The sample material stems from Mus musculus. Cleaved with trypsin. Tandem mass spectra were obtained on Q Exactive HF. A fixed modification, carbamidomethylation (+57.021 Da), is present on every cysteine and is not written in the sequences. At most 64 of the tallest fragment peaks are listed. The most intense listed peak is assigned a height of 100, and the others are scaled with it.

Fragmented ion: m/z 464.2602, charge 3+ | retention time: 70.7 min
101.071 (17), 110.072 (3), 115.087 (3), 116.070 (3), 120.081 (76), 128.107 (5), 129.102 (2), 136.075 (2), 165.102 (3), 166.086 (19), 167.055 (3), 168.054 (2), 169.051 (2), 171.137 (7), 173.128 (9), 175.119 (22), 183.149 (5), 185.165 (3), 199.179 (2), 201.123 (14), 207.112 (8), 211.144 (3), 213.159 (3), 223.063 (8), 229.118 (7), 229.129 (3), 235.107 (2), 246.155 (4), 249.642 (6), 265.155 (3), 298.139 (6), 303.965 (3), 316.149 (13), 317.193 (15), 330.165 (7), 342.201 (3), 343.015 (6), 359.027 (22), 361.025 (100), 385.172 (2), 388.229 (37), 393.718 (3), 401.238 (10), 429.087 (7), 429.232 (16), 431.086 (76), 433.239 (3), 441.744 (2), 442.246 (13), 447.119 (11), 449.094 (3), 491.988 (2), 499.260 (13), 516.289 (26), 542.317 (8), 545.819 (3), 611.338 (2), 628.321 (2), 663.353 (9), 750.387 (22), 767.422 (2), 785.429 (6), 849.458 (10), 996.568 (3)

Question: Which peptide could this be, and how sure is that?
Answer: VTDIIVSFQAAAR
Match confidence: 0.99

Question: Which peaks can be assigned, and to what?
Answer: imm. F (120.081), y4 (388.229), y5 (516.289), y1 (175.119), y7 (750.387), imm. Q (101.071), b4 (429.232), y3 (317.193), b2 (201.123), y5-17 (499.260), b3 (316.149), y8 (849.458), a4 (401.238), a2 (173.128), y6 (663.353), int. SF-28 (207.112), b5 (542.317), int. DI (229.118), int. TDI (330.165), b3-18 (298.139), y2 (246.155), int. IV (213.159), int. IV-28 (185.165), int. DII (342.201), y2-17 (229.129), int. SF (235.107)

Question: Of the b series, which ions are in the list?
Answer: b2, b3, b4 and b5.

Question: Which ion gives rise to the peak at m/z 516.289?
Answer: The peak at m/z 516.289 comes from y5, that is, the last 5 residues (QAAAR), charge 1+.

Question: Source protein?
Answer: Myosin-14 (Myh14, Q6URW6), residues 807 to 819.